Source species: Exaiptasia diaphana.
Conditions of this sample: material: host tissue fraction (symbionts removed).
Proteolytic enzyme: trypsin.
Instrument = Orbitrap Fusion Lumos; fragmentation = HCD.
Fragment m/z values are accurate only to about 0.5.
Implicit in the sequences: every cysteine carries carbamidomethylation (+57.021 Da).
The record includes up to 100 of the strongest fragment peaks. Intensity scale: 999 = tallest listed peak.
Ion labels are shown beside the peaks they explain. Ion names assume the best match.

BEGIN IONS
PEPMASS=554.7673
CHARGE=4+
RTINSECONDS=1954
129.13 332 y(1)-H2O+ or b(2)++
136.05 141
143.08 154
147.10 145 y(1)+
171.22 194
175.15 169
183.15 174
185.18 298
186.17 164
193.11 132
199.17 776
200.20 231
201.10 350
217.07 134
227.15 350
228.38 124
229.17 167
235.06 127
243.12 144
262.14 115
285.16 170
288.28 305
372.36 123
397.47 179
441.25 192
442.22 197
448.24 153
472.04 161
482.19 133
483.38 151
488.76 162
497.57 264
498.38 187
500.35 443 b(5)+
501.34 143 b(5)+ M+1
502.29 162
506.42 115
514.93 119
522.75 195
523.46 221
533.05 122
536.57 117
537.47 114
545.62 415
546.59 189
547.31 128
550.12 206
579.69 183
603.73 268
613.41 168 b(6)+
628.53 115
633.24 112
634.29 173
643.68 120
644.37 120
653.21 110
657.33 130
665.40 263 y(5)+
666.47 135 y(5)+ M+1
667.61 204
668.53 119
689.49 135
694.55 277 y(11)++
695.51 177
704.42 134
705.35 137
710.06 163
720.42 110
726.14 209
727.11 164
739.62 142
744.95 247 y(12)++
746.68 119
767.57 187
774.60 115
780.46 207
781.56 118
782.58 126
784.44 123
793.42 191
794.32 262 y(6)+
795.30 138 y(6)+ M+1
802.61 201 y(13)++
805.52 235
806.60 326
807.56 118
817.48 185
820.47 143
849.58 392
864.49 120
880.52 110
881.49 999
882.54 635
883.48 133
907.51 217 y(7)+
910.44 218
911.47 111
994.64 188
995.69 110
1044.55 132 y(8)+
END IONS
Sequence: KQVGSLDTTELHLEDENCK (0.99)
Theoretical neutral mass: 2215.0427 Da | Error: -1.2 ppm | Matched intensity: 16% | Cleavages seen: 9 of 18 | Residues whose order the peaks leave open: K1-S5, T9-L11, D15-C18